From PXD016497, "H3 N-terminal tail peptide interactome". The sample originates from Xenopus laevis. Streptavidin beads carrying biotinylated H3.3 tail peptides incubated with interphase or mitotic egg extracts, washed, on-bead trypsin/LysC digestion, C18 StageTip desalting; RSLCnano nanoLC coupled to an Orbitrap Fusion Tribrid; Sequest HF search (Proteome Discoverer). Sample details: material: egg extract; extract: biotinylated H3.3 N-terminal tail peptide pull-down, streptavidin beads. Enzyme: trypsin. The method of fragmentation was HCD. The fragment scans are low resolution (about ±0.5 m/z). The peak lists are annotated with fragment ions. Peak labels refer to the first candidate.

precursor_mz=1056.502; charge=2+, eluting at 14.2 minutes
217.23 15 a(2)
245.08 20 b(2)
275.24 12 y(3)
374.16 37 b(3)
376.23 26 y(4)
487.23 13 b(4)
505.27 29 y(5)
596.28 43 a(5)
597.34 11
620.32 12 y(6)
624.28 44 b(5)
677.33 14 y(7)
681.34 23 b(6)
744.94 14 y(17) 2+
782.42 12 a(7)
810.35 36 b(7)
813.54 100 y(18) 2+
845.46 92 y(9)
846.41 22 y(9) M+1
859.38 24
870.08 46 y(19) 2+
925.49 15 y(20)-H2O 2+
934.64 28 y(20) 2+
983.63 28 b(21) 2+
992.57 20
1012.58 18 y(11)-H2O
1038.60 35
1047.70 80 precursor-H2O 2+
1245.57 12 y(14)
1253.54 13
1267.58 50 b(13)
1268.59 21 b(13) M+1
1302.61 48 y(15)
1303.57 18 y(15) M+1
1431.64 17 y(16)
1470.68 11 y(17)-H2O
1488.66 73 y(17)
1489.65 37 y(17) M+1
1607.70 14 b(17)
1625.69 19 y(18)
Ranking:
* LMELHGEGGGTGKPAGDETGAK, 0.95
PTMs: none | Formula: C87H142N26O33S | Matched intensity: 91% | Cleavages seen: 14 of 21 | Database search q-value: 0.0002 | Source protein: Small ribosomal subunit protein eS1A (rps3a-a, Q801S3) | Residues whose order the peaks leave open: L1-M2, G9-K13, P14-A15, G20-A21